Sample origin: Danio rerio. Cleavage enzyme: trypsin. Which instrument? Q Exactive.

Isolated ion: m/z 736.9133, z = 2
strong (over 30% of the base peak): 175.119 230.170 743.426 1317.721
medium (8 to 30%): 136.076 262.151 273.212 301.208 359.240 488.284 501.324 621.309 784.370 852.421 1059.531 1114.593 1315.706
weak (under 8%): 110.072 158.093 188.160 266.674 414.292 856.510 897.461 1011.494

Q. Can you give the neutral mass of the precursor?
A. It comes to 1471.812 Da, via (m/z − 1.00728) × 2.

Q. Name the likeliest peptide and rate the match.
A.
1. (tmt)-ALSAGNLEEAIR (0.99)

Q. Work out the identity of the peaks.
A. 230.170 tag ion, 175.119 y1, 743.426 b6, 301.208 b1, 488.284 y4, 359.240 y3, 501.324 b3, 1114.593 b9, 273.212 a1, 856.510 b7, 414.292 b2, 158.093 y1-NH3
Looks chimeric with: (tmt)-FEDYLNAESR, charge 2, m/z 736.86; its peaks: 262.151 y2, 621.309 b3, 784.370 b4, 852.421 y7, 897.461 b5, 1011.494 b6